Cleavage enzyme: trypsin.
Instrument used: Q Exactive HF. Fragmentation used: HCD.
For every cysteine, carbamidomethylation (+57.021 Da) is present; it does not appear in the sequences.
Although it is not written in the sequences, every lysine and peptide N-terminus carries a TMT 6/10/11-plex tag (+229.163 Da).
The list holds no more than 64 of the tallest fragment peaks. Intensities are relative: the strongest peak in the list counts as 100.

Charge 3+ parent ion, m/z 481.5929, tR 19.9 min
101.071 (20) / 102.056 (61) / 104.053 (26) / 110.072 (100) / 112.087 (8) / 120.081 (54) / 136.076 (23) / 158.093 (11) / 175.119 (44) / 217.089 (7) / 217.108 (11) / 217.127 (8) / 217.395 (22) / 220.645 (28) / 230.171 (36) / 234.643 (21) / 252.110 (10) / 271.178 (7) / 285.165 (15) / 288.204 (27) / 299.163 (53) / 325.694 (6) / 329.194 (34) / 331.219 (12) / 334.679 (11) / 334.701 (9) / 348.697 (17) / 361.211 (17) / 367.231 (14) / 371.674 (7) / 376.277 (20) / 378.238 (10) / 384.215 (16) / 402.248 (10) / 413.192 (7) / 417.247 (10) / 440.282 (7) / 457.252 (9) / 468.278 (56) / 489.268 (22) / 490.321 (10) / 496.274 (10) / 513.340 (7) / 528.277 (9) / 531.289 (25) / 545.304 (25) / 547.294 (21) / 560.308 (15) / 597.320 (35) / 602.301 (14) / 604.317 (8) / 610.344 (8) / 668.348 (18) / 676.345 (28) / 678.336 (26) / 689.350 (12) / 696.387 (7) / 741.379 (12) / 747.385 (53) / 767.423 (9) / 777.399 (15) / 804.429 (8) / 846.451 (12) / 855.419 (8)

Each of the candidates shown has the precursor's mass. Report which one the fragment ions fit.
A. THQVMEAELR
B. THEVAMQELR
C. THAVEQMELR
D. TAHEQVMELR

Best fit: B

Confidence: 99%
Peak assignments:
110.072: imm. H
102.056: imm. E
468.278: b2
299.163: b3(2+)
747.385: y6
175.119: y1
230.171: cleaved tag
597.320: b3
676.345: y5
288.204: y2
104.053: imm. M
545.304: y4
234.643: b2(2+)
101.071: imm. Q
348.697: b4(2+)
384.215: b5(2+)
331.219: b1
846.451: y7
158.093: y1-NH3
417.247: y3
767.423: b5
528.277: y4-NH3
112.087: imm. R-NH3
440.282: a2
696.387: b4
271.178: y2-NH3